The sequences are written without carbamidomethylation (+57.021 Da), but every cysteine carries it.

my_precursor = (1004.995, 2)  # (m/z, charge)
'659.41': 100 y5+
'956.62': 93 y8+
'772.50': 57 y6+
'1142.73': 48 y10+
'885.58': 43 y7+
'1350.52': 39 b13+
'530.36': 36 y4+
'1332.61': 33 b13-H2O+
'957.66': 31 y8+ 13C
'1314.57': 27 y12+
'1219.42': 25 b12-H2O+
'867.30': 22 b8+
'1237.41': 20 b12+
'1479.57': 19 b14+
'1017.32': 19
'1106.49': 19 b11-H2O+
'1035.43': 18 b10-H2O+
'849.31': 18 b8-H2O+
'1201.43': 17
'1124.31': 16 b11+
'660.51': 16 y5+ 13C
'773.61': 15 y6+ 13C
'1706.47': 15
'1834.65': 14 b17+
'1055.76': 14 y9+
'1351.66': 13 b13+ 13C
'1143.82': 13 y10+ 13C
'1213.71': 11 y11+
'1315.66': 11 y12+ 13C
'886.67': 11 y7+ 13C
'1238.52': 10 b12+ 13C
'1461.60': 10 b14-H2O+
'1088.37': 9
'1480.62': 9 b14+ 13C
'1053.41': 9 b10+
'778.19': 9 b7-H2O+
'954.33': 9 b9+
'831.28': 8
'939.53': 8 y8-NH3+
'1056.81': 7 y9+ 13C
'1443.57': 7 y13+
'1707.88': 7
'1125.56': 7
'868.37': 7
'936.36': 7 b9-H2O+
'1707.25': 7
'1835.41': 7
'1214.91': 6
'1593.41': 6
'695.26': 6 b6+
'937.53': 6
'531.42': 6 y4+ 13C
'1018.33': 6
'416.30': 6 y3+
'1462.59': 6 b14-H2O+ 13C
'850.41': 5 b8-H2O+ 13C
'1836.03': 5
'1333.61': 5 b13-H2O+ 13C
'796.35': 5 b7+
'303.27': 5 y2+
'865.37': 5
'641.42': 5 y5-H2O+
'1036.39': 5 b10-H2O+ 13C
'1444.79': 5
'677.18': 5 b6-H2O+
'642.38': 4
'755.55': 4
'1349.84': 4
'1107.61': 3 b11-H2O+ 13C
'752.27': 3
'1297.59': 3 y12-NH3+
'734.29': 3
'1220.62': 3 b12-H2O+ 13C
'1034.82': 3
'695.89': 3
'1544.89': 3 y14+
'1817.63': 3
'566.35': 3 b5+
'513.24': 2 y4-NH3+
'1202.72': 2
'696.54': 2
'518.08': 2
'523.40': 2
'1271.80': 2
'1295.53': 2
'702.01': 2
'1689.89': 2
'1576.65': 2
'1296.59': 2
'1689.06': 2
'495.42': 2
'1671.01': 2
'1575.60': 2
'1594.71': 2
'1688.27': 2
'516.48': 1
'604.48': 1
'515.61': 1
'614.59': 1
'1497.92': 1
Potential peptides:
- DFSDTETASVALIENLQR, 0.99
Mods: none
Monoisotopic mass: 2007.9749 Da
Intensity explained: 82%
Bond coverage: 14 of 17
Species: Bacillus subtilis

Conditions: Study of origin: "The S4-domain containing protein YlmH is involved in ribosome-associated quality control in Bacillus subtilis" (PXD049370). Sample organism: Bacillus subtilis subsp. subtilis str. 168. FLAG-tagged protein pulled down with anti-FLAG M2 beads from LB-grown cells, SDS-PAGE, in-gel trypsin digestion, C18 cleanup; Easy-nLC 1200, 50 cm C18 column, 60 min gradient, Q Exactive Plus, HCD, label-free. Conditions of this sample: strain: 168; material: cells; medium: LB; extract: anti-FLAG affinity pull-down, in-gel tryptic digest. Proteins were digested with trypsin. Recorded on Q Exactive Plus. Fragment masses are of low resolution, good to about 0.5 m/z.